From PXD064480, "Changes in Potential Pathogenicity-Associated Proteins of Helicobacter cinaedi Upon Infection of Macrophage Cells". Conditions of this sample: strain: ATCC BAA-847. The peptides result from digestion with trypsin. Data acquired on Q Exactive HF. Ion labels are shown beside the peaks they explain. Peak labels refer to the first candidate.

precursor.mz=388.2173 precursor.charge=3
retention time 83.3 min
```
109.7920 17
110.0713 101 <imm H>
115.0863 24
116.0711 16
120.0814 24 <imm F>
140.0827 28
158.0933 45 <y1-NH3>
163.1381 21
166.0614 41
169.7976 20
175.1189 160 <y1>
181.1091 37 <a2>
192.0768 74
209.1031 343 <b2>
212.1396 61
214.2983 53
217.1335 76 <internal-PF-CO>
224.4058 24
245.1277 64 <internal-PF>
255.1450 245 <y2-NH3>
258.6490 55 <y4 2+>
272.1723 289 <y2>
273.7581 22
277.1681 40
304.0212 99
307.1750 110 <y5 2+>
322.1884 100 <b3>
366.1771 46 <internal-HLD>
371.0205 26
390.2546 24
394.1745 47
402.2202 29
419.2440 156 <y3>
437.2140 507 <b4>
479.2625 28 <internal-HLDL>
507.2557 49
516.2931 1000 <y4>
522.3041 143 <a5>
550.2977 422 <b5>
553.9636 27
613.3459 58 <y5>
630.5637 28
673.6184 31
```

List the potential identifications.
AHLDLPPFPR, high

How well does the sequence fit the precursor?
The m/z should be 388.2171 in theory, so the error is +0.5 ppm.

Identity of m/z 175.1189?
Ion y1 is the peak at m/z 175.1189: the last residue (R), charge 1+.

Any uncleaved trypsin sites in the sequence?
Missed cleavages: none.

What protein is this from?
Group 3 truncated hemoglobin ctb (HCBAA847_1280, A0AAI8MMU9), residues 74 to 83.